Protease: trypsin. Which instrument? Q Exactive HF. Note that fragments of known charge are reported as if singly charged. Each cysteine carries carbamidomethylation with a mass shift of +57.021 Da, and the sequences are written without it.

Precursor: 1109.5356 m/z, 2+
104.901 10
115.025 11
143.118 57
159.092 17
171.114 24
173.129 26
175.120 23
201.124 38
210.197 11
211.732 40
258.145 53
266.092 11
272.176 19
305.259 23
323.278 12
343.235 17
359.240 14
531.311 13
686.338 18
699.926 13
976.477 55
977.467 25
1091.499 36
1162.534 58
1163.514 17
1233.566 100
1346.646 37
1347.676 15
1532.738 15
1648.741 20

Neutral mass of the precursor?
Neutral mass: 2217.057 Da; formula: (m/z − 1.00728) × 2.

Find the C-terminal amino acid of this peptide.
The residue is arginine (R).

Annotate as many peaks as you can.
143.12 int LG-CO, 159.09 immonium W, 171.11 int LG, 173.13 a2, 175.12 y1, 201.12 b2, 258.15 b3, 359.24 y3, 686.34 b7, 976.48 y9, 1091.50 y10, 1162.53 y11, 1233.57 y12, 1346.65 y13, 1532.74 y14

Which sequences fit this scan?
SLGIEADWIAADGSQESEIAR (99%)

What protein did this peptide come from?
SDR family oxidoreductase (H16_A1531, Q0KBF8), residues 58 to 78.

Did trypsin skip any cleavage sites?
No missed sites.